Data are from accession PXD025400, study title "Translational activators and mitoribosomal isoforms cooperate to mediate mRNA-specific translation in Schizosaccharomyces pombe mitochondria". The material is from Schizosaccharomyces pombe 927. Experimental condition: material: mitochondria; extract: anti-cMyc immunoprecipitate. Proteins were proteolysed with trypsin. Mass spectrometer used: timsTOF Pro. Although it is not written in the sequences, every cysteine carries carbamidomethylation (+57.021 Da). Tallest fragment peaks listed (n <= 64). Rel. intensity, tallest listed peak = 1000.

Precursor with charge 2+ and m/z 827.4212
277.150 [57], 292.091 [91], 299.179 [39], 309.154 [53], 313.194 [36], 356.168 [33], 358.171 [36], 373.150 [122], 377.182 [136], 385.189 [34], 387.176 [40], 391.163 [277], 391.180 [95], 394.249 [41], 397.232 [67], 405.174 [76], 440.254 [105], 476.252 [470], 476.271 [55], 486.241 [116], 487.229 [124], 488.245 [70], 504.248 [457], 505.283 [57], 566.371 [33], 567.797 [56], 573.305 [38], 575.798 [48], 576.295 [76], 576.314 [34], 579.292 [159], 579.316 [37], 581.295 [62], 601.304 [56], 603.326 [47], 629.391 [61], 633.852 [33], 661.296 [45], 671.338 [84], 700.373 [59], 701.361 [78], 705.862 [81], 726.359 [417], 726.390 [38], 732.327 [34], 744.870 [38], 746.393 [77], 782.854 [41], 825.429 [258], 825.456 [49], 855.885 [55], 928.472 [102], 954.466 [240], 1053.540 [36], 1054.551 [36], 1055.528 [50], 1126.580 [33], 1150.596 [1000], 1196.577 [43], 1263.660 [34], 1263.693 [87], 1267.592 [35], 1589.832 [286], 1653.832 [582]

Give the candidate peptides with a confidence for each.
VGSM(+15.99)LPVEVFSMSVR (confidence 99%)

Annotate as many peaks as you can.
- 579.292: y5
- 726.359: y6
- 825.429: y7
- 954.466: y8
- 1053.540: y9
- 1150.596: y10
- 575.798: y10^2
- 1263.693: y11
- 705.862: y12^2
- 391.163: b4
- 504.248: b5
- 601.304: b6
- 700.373: b7
- 928.472: b9
- 373.150: b4-H2O
- 440.254: b5-CH4SO
- 486.241: b5-H2O
- 476.252: a5
- 573.305: a6
- 1653.832: precursor
- 1054.551: y9 iso1